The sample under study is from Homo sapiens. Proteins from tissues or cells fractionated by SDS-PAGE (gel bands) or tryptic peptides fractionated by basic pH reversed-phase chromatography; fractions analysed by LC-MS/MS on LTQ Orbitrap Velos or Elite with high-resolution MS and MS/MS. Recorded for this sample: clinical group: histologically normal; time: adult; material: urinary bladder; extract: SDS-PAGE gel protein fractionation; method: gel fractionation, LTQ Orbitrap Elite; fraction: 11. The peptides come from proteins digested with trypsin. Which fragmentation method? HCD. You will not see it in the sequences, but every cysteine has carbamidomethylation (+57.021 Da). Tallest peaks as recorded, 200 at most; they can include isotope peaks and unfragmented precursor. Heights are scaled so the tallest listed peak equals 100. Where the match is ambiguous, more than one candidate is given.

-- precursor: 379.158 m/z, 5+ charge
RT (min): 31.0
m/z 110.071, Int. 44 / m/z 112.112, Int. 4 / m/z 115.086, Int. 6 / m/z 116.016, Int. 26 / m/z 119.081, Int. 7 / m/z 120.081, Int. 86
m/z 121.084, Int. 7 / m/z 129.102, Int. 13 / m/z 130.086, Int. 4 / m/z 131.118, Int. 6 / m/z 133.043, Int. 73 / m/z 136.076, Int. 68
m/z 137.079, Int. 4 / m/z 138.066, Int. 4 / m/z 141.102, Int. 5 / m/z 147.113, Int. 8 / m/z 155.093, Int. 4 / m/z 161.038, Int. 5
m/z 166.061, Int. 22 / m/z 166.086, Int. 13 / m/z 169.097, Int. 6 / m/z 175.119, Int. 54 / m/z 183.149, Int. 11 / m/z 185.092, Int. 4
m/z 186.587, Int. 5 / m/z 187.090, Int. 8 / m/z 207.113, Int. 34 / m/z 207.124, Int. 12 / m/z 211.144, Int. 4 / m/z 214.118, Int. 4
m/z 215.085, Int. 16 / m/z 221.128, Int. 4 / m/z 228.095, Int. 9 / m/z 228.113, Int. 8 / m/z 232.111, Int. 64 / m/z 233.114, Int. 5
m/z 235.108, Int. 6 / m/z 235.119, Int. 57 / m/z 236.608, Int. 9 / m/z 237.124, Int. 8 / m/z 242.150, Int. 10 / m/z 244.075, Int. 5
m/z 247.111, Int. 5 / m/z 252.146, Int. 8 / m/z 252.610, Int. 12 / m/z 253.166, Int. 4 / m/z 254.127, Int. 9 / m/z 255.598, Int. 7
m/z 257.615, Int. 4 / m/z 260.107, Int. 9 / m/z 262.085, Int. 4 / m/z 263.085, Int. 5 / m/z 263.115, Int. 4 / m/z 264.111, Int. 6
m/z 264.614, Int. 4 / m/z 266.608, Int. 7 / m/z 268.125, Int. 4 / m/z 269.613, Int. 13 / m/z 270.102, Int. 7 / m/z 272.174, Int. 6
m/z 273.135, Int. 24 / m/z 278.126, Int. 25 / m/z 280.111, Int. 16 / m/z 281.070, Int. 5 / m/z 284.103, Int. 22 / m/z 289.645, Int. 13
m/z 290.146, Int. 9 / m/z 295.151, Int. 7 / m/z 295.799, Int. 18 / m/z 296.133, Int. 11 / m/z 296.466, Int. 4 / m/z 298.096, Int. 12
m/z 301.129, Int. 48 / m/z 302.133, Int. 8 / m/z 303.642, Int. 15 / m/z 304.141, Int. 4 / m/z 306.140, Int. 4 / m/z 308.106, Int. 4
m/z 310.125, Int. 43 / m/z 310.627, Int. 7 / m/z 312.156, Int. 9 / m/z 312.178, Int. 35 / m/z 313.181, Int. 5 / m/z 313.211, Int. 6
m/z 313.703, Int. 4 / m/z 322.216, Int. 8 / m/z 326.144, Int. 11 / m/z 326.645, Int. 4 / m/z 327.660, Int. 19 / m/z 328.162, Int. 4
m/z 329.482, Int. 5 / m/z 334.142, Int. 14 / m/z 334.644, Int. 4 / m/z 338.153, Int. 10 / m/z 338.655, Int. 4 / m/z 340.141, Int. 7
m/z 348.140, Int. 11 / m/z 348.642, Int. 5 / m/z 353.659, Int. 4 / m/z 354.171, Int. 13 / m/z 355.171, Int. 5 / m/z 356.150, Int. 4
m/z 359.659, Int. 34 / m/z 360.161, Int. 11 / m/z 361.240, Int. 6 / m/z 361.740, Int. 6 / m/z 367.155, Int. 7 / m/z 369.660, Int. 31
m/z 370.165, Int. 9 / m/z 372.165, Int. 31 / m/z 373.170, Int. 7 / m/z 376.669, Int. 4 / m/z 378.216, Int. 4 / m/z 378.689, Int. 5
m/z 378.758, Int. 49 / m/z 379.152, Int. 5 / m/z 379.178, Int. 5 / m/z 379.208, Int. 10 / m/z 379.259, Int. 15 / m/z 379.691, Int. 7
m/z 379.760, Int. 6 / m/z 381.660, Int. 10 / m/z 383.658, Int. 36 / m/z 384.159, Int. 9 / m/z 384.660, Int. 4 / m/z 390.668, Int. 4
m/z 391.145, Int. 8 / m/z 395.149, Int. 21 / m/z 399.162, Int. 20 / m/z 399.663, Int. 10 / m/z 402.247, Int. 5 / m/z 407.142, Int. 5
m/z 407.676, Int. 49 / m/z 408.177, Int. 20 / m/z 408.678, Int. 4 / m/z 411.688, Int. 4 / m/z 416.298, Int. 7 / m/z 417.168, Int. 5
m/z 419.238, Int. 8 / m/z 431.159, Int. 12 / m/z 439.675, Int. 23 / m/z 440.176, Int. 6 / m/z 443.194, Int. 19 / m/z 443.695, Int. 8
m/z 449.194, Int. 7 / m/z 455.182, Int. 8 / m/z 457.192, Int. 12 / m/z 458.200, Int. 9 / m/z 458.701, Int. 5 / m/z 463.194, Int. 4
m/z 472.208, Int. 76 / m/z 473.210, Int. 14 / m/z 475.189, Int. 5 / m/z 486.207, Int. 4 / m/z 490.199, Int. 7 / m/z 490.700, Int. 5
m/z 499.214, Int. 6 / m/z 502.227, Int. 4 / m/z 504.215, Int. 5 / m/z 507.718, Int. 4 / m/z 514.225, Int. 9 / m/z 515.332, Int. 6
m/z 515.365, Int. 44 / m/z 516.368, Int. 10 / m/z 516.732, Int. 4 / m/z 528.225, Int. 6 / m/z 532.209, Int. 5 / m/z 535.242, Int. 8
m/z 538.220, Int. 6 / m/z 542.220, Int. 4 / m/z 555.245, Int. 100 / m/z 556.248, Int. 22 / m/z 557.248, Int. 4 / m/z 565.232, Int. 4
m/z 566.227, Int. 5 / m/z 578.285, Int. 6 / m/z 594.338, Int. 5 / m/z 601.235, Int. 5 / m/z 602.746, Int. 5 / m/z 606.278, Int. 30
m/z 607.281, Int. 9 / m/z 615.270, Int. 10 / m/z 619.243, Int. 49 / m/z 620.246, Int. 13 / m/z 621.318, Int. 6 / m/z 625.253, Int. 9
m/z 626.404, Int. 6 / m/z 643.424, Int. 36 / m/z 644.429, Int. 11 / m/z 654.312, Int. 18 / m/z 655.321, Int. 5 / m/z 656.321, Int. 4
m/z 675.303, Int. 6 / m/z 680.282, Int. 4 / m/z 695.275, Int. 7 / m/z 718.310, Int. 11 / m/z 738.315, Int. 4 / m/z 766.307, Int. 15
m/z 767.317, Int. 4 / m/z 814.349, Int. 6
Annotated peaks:
- 110.071: imm(H)
- 120.081: imm(F)
- 121.084: imm(F) iso1
- 133.043: imm(C(cam))
- 136.076: imm(Y)
- 137.079: imm(Y) iso1
- 175.119: y(1)
- 186.587: b(3)++
- 207.113: a(2)
- 228.095: y(3)-NH3++
- 235.108: b(2)
- 236.608: y(3)++
- 278.126: y(4)-CH4SO++
- 295.151: y(2)-NH3
- 303.642: b(5)++
- 304.141: b(5)++ iso1
- 310.125: y(4)++
- 310.627: y(4)++ iso1
- 312.178: y(2)
- 313.181: y(2) iso1
- 327.660: y(5)-CH4SO++
- 328.162: y(5)-CH4SO++ iso1
- 359.659: y(5)++
- 360.161: y(5)++ iso1
- 372.165: b(3)
- 373.170: b(3) iso1
- 383.658: b(6)++
- 384.159: b(6)++ iso1
- 384.660: b(6)++ iso2
- 395.149: internal PHC
- 407.142: internal CVM[Oxidation]
- 407.676: y(6)-CH4SO++
- 408.177: y(6)-CH4SO++ iso1
- 408.678: y(6)-CH4SO++ iso2
- 431.159: y(6)-NH3++
- 439.675: y(6)++
- 440.176: y(6)++ iso1
- 455.182: y(3)-NH3
- 457.192: b(7)++
- 458.200: y(7)-CH4SO++
- 458.701: y(7)-CH4SO++ iso1
- 472.208: y(3)
- 473.210: y(3) iso1
- 475.189: y(10)+++
- 490.199: y(7)++
- 490.700: y(7)++ iso1
- 507.718: b(8)++
- 532.209: internal HPHC
- 535.242: internal YHPH
- 542.220: internal PHCF
- 555.245: y(4)-CH4SO
- 556.248: y(4)-CH4SO iso1
- 557.248: y(4)-CH4SO iso2
- 578.285: a(5)
- 601.235: y(4)-H2O
- 606.278: b(5)
- 607.281: b(5) iso1
- 619.243: y(4)
- 620.246: y(4) iso1
- 654.312: y(5)-CH4SO
- 655.321: y(5)-CH4SO iso1
- 656.321: y(5)-CH4SO iso2
- 718.310: y(5)
- 738.315: a(6)
- 766.307: b(6)
- 767.317: b(6) iso1
- 814.349: y(6)-CH4SO
Best hit: AYHPHCFTCVM[Oxidation]CHR
P(correct): 99%
Modified residues: oxidation on M11; Elemental formula: C79H114N26O21S4; Intensity explained: 50%; Bond coverage: 12 of 13; Source protein: Lipoma-preferred partner (LPP, Q93052); Location: 494-507; Taxon: Homo sapiens; Observed mass: 1890.754 Da